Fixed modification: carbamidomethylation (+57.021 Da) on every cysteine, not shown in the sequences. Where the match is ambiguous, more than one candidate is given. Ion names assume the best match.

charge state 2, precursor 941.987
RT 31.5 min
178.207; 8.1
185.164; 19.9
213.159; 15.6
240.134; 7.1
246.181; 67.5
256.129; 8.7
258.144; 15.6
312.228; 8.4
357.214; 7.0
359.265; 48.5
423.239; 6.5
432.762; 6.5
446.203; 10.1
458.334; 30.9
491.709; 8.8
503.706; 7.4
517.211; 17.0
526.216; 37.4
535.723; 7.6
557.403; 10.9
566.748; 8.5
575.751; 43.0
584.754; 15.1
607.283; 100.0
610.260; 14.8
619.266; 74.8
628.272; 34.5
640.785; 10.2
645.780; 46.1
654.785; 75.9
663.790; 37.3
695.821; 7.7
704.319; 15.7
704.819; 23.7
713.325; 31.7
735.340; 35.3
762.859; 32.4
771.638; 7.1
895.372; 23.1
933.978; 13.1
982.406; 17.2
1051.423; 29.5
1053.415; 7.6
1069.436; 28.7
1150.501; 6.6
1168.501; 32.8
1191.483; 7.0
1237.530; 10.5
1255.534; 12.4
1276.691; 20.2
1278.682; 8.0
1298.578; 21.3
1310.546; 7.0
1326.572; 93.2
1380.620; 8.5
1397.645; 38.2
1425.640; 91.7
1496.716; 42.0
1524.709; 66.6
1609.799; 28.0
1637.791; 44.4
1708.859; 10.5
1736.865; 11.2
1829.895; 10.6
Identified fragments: 246.181: y2 +VK | 359.265: y3 +L | 458.334: y4 +V | 557.403: y5 +V | 1276.691: y13 | 607.283: b5 | 735.340: b7 +GA | 895.372: b8 +C | 982.406: b9 +S | 491.709: b9++ | 1069.436: b10 +S | 1168.501: b11 +V | 584.754: b11++ | 1255.534: b12 +S | 628.272: b12++ | 1326.572: b13 +A | 663.790: b13++ | 1425.640: b14 +V | 713.325: b14++ | 1524.709: b15 +V | 762.859: b15++ | 1637.791: b16 +L | 1736.865: b17 +V | 1708.859: y17-H2O | 1051.423: b10-H2O | 526.216: b10-H2O++ | 1150.501: b11-H2O | 575.751: b11-H2O++ | 1237.530: b12-H2O | 619.266: b12-H2O++ | 654.785: b13-H2O++ | 704.319: b14-H2O++ | 1298.578: a13 | 1397.645: a14 | 1496.716: a15 | 1609.799: a16 | 185.164: int VL-CO | 213.159: int VL | 240.134: int VSA-H2O | 258.144: int VSA | 312.228: int VVL | 357.214: int VSAV | 704.819: b14-H2O++ isotope
Proposed peptide: RTAYDGACSSVSAVVLVK
Confidence: firm, 99%
Chemical formula: C80H135N23O27S | Calculated monoisotopic mass: 1881.9618 Da | Cleavages seen: 12 of 17 | Measured neutral mass: 1881.959 Da | Order taken from the database: R1-D5, G6-A7

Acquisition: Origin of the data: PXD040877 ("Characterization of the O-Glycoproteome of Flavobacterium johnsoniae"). The analysed material came from Flavobacterium johnsoniae UW101. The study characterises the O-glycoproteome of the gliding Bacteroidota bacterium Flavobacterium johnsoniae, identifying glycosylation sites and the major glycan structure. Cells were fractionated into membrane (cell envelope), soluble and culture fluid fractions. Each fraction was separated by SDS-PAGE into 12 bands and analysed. Sample conditions: strain: UW101; extract: SDS-PAGE gel bands, trypsin digest. Protease: trypsin. The instrument in this experiment was Orbitrap Fusion Lumos.